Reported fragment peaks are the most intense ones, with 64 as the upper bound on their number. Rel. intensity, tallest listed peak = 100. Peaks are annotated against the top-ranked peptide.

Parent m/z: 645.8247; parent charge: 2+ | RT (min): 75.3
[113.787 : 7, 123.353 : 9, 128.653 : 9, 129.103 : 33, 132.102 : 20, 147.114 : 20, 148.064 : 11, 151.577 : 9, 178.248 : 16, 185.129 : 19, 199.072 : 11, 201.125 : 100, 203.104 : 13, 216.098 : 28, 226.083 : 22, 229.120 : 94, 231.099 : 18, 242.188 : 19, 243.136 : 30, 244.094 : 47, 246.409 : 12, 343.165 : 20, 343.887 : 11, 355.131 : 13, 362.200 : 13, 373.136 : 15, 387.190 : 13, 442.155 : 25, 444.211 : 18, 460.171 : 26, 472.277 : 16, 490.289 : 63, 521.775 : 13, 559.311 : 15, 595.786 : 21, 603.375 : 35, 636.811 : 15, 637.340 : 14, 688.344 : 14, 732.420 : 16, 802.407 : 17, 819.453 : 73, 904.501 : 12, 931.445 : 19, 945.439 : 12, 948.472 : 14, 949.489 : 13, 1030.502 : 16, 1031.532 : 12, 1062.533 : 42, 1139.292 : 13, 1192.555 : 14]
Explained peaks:
- y(1) +L, 132.102
- y(4) +KTE, 490.289
- y(5) +I, 603.375
- y(6) +E, 732.420
- y(7) +S, 819.453
- y(8) +E, 948.472
- y(9) +N, 1062.533
- b(2) +VE, 229.120
- b(3) +N, 343.165
- b(9), 1030.502
- y(2)-H2O, 243.136
- y(4)-H2O, 472.277
- y(7)-NH3, 802.407
- a(2), 201.125
- parent-H2O++, 636.811
- internal-TE-CO, 203.104
- internal-EN-CO, 216.098
- internal-EN-H2O, 226.083
- internal-TE, 231.099
- internal-IK, 242.188
- internal-EN, 244.094
- internal-ENE, 373.136
- internal-ENES, 460.171
Suggested sequence: VENESEIKTEL (confidence 0.99)
Precursor error: -0.2 ppm
Cleavages seen: 8 of 10
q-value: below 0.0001
From protein: Hypoxia up-regulated protein 1 (CELE_T24H7.2, Q22758)
Taxon: Caenorhabditis elegans
Order taken from the database: V1-E2, K8-T9

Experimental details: The origin of the sample is Caenorhabditis elegans. The sample: material: whole body; genotype: wild type; treatment: Pseudomonas lurida MYb11; time: 12 h post L4 (young adult); medium: peptone-free medium plates. Digestion protease: trypsin. Acquisition details: instrument Orbitrap Fusion Lumos, fragmentation HCD.